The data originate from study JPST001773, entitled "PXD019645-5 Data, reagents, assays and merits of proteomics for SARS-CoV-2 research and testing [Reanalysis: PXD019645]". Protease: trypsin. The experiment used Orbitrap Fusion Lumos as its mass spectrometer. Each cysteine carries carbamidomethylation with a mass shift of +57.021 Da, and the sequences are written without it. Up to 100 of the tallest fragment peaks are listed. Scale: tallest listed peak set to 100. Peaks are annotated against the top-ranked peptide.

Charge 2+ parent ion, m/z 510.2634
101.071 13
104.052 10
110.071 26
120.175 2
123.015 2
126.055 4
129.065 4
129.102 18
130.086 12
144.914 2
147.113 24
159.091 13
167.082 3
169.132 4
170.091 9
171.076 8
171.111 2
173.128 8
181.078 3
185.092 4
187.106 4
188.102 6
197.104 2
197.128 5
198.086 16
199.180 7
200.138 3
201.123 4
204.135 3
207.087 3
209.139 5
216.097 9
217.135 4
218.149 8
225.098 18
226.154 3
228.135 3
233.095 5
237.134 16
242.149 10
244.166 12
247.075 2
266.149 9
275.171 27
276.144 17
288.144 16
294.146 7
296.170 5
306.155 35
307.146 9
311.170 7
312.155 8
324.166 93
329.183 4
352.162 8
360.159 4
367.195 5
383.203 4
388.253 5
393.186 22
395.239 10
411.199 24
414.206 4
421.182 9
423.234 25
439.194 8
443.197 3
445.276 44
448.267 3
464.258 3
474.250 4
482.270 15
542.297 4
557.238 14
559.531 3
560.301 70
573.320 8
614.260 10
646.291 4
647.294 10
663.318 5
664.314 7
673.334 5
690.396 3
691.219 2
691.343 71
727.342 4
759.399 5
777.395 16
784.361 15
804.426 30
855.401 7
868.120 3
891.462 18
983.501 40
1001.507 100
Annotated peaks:
m/z 147.11: y(1) +K
m/z 218.15: y(2) +A
m/z 275.17: y(3) +G
m/z 388.25: y(4) +L
m/z 445.28: y(5) +G
m/z 560.30: y(6) +D
m/z 691.34: y(7) +M
m/z 804.43: y(8) +L
m/z 891.46: y(9) +S
m/z 216.10: b(2) +QS
m/z 329.18: b(3) +L
m/z 129.10: y(1)-18
m/z 130.09: y(1)-17
m/z 200.14: y(2)-18
m/z 201.12: y(2)-17
m/z 542.30: y(6)-18
m/z 673.33: y(7)-18
m/z 198.09: b(2)-18
m/z 311.17: b(3)-18
m/z 312.16: b(3)-17
m/z 443.20: b(4)-17
m/z 557.24: b(5)-18
m/z 614.26: b(6)-18
m/z 727.34: b(7)-18
m/z 784.36: b(8)-18
m/z 855.40: b(9)-18
m/z 101.07: a(1)
m/z 188.10: a(2)
m/z 228.14: int(GLG)
m/z 242.15: int(LGA)
m/z 360.16: int(LMD)
m/z 104.05: imm M
Best hit: QSLMDGLGAK
Confidence: near certain
PTMs: none
Monoisotopic mass: 1018.5117 Da
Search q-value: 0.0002
Stretches of unproven order: none